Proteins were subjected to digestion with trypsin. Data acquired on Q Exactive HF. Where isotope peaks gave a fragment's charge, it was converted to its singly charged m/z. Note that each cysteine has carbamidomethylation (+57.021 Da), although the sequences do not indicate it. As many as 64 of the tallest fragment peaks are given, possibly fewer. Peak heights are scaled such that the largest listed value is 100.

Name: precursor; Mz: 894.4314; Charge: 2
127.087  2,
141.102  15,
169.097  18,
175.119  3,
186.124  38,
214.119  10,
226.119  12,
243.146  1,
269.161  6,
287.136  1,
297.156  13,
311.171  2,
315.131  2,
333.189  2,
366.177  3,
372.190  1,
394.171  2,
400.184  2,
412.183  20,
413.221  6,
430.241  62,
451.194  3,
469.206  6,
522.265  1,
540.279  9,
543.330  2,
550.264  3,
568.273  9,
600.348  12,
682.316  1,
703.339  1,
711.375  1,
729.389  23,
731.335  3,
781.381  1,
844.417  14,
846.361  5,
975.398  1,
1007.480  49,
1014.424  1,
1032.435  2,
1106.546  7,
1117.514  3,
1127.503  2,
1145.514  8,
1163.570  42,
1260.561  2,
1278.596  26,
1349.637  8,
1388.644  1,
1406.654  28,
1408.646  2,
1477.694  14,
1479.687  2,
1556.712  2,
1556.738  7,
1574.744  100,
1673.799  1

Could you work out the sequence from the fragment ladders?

The precursor has m/z 894.4314 and charge 2+, which gives a neutral mass of 1786.848 Da.

y ions read from the C-terminal end; the starting point is water plus a proton (19.018):
y1 175.119: +156.101 = R
y3 333.189: +158.070 = possibly A + S, or G + T
y4 430.241: +97.052 = P
y5 543.330: +113.089 = L/I
y6 600.348: +57.018 = G
y7 729.389: +129.041 = E
y8 844.417: +115.028 = D
y9 1007.480: +163.063 = Y
y10 1106.546: +99.066 = V
y11 1163.570: +57.024 = G
y12 1278.596: +115.026 = D
y13 1349.637: +71.041 = A
y14 1406.654: +57.017 = G
y15 1477.694: +71.040 = A
y16 1574.744: +97.050 = P
Difference between MH+ and the last y ion: 213.11 = possibly G + R, or N + V

b-ion ladder, read starting at the N-terminus, from a single proton (1.007):
b2 214.119: +213.112 = possibly G + R, or N + V
b3 311.171: +97.052 = P
b 682.316: +371.145 = a gap that this step does not resolve
b 781.381: +99.065 = V

Reading, N- to C-terminus: [gap 213.112]PAGADGVYDEGLP[gap 158.070]R (unresolved stretches are given as masses). Mass does not tell L from I, so L stands for either.

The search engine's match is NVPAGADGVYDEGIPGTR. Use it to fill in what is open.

Gap 213.112 -> NV (213.111)
Gap 158.070 -> GT (158.069)
The whole peptide comes to 1786.849 Da, against 1786.848 measured.

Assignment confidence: 99%
Ions assigned: PA-CO internal = 141.102; PA internal = 169.097; y1 = 175.119; a2 = 186.124; b2 = 214.119; PAG internal = 226.119; PAGA internal = 297.156; b3 = 311.171; AGAD internal = 315.131; y3 = 333.189; PAGAD internal = 412.183; y4 = 430.241; PAGADG internal = 469.206; y5 = 543.330; y6 = 600.348; b8 = 682.316; y7-H2O = 711.375; y7 = 729.389; b9 = 781.381; y8 = 844.417; y9 = 1007.480; y10 = 1106.546; y11 = 1163.570; y12 = 1278.596; y13 = 1349.637; y14-H2O = 1388.644; y14 = 1406.654; y15 = 1477.694; y16-H2O = 1556.738; y16 = 1574.744